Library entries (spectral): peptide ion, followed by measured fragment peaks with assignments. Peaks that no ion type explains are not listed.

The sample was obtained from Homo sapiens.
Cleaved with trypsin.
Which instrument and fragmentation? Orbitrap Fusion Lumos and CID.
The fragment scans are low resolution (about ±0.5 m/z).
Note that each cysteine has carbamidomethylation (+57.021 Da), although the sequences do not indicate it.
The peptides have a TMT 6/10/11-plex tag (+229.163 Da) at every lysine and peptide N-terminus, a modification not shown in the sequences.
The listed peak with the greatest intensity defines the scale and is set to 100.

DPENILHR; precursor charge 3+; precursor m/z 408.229
175.1|8 [y1]
213.2|7 [y3^2+]
269.8|9 [y4^2+]
286.2|13 [b3^2+]
312.2|35 [y2]
326.8|19 [y5^2+]
334.3|5 [b4-18^2+]
343.2|10 [b4^2+]
345.2|59 [b1]
402.6|46 [p-18^3+]
425.3|100 [y3]
426.2|8 [y3 13C]
439.8|66 [y7^2+]
442.3|15 [b2]
524.9|8 [b7^2+]
538.4|17 [y4]
571.3|28 [b3]
652.4|12 [y5]
685.4|62 [b4]
686.4|10 [b4 13C]
798.5|14 [b5]
Chance of being right: 99%

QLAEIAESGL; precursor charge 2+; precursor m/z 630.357
276.2|20 [y3]
387.2|4 [y4-18]
405.2|14 [y4]
458.2|4 [y5-18]
476.2|25 [y5]
542.3|6 [b3]
589.4|13 [y6]
621.4|100 [p-18^2+]
671.4|20 [b4]
672.3|3 [b4 13C]
718.4|6 [y7]
771.4|6 [y8-18]
784.5|51 [b5]
785.4|7 [b5 13C]
855.6|44 [b6]
884.5|13 [y9-18]
984.7|59 [b7]
1071.6|6 [b8]
1128.7|4 [b9]
Chance of being right: 99%

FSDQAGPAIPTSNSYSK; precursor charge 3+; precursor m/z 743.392
376.3|4 [y1]
463.4|14 [y2]
467.0|27 [b7^2+]
502.5|56 [b8^2+]
547.9|5 [y8-18^2+]
557.1|76 [y8^2+]
559.1|100 [b9^2+]
626.4|9 [y3]
627.4|3 [y3 13C]
713.5|5 [y4]
725.9|3 [y12^2+]
778.5|5 [b5]
802.3|16 [b14^2+]
827.5|5 [y5]
835.5|13 [b6]
836.5|7 [b6 13C]
1003.6|16 [b8]
1094.6|6 [y8-18]
1095.6|9 [y8-17]
1096.6|4 [y8-17 13C]
1112.7|59 [y8]
1116.7|35 [b9]
Chance of being right: 99%

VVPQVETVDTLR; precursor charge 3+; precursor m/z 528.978
408.3|7 [y7-18^2+]
417.3|10 [y7^2+]
428.4|24 [b2]
441.4|39 [b6^2+]
457.9|14 [y8-18^2+]
466.8|14 [y8^2+]
491.8|27 [b7^2+]
504.4|49 [y4]
505.3|8 [y4 13C]
523.0|100 [p-18^3+]
541.4|7 [b8^2+]
603.4|20 [y5]
649.4|6 [b10^2+]
653.5|53 [b4]
704.4|38 [y6]
752.5|17 [b5]
815.5|16 [y7-18]
833.6|24 [y7]
914.5|9 [y8-18]
932.6|8 [y8]
Chance of being right: 99%